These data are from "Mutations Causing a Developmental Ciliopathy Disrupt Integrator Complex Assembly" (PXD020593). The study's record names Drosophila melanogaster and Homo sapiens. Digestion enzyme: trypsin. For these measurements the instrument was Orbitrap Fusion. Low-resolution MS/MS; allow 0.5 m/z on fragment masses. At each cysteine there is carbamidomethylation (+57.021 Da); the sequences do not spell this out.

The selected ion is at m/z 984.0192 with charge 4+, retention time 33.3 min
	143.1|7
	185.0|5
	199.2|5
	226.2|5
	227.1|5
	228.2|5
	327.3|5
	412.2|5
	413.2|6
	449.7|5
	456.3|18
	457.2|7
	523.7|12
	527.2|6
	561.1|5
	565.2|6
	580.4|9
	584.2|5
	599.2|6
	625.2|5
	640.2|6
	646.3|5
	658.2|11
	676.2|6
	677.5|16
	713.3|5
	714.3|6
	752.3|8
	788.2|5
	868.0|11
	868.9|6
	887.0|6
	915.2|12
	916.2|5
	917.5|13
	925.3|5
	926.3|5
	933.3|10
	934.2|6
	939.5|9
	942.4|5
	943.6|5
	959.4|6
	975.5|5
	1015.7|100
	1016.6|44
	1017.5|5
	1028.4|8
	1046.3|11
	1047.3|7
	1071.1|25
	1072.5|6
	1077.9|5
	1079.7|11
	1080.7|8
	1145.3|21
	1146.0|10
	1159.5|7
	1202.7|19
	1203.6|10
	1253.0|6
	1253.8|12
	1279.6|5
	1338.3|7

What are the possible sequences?
1) ASSSDLDASVILVGITDMQPVVCAPKPEIPEEKPVIK (99%)

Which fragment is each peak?
m/z 1015.7: y18^2
m/z 1071.1: y19-NH3^2 or y19-H2O^2
m/z 1145.3: y20^2
m/z 1202.7: y21^2
m/z 456.3: y4
m/z 677.5: y18^3
m/z 917.5: y16^2
m/z 915.2: b10-H2O
m/z 523.7: b11^2
m/z 1079.7: y19^2
m/z 868.0: y15^2
m/z 658.2: b7-H2O
m/z 1046.3: b11
m/z 933.3: b10
m/z 939.5: y8
m/z 580.4: b12^2
m/z 1028.4: b11-H2O
m/z 1159.5: b12
m/z 1338.3: y24^2
m/z 457.2: y4+i
m/z 1047.3: b11+i
m/z 676.2: b7
m/z 934.2: b10+i
m/z 943.6: b19-H2O^2
m/z 561.1: b6
m/z 713.3: y6
m/z 916.2: b10-H2O+i
m/z 584.2: y5